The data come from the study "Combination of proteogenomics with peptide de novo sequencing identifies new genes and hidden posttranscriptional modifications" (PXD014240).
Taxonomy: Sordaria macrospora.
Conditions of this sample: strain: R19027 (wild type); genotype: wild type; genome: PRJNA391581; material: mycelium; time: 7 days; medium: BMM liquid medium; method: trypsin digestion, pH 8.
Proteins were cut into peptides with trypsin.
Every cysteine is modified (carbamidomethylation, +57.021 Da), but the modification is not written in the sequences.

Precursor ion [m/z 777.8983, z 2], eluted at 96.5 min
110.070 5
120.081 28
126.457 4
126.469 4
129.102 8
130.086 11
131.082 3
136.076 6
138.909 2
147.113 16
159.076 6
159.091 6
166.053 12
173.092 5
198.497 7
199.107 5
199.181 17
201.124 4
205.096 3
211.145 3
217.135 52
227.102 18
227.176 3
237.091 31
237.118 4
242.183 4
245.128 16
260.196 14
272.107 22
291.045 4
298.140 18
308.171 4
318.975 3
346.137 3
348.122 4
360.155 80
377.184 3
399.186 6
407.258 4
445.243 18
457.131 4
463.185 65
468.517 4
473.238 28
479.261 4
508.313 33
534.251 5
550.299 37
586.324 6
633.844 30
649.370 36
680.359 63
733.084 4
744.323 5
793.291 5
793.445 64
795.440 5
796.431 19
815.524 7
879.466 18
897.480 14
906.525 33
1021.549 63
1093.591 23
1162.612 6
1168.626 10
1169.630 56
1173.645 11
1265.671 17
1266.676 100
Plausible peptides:
- GTMPFDILGDTFLK, probability 99%
Theoretical neutral mass: 1553.7800 Da
Precursor mass error: +1.3 ppm
Protein's organism: Sordaria macrospora
Observed mass: 1553.782 Da
Order not fixed by the main ion series: G1-T2, G9-D10
Peak labels: 147.113 (y1) | 260.196 (y2) | 407.258 (y3) | 508.313 (y4) | 680.359 (y6) | 793.445 (y7) | 906.525 (y8) | 1021.549 (y9) | 1168.626 (y10) | 1265.671 (y11) | 159.076 (b2) | 129.102 (y1-H2O) | 130.086 (y1-NH3) | 272.107 (b3-H2O) | 131.082 (a2) | 360.155 (int(PFD)) | 473.238 (int(PFDI)) | 586.324 (int(PFDIL)) | 120.081 (F immonium)